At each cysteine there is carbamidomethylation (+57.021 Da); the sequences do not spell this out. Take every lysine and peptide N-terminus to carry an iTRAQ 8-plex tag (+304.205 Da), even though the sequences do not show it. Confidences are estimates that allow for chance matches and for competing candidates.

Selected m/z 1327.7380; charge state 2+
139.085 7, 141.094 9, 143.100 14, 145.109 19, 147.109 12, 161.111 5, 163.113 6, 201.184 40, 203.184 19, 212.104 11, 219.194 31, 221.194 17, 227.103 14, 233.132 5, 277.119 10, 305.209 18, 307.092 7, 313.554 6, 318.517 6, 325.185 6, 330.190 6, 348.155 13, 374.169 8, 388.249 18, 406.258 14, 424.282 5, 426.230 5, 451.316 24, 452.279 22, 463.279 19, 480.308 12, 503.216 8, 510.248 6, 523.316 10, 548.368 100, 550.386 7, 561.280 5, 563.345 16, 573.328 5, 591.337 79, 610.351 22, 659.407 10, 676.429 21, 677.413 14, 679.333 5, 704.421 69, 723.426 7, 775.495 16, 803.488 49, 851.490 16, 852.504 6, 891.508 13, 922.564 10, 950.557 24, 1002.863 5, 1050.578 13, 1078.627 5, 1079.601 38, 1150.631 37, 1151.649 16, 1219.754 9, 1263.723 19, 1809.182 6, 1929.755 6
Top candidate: TGQLVFEALLNNPEFEPK
Confidence: 0.99
Other contenders: none
PTMs: only the fixed ones
Molecular formula: C108[13C]14H192N28[15N]2O35
Intensity explained: 59%
From protein: NAD(P)-binding domain-containing protein (PHATR_18769, B5Y5M0)
Position in protein: 53-70
Fragment matches:
ion	m/z
int(NP)	212.104
int(PE)	227.103
int(FE)	277.119
tag ion	305.209
int(FEA)	348.155
int(PEF)	374.169
b1	406.258
y1	451.316
b2	463.279
y2	548.368
a3	563.345
b3-H2O	573.328
b3	591.337
a4	676.429
y3	677.413
b4	704.421
a5	775.495
b5	803.488
a6	922.564
b6	950.557
y6	1050.578
b7	1079.601
b8	1150.631
b9	1263.723

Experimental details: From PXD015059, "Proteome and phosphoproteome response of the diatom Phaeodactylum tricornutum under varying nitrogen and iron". The sample is from Phaeodactylum tricornutum. Sample details: material: cells. The digest was prepared with trypsin. Measurements were performed with LTQ Orbitrap Velos as the instrument.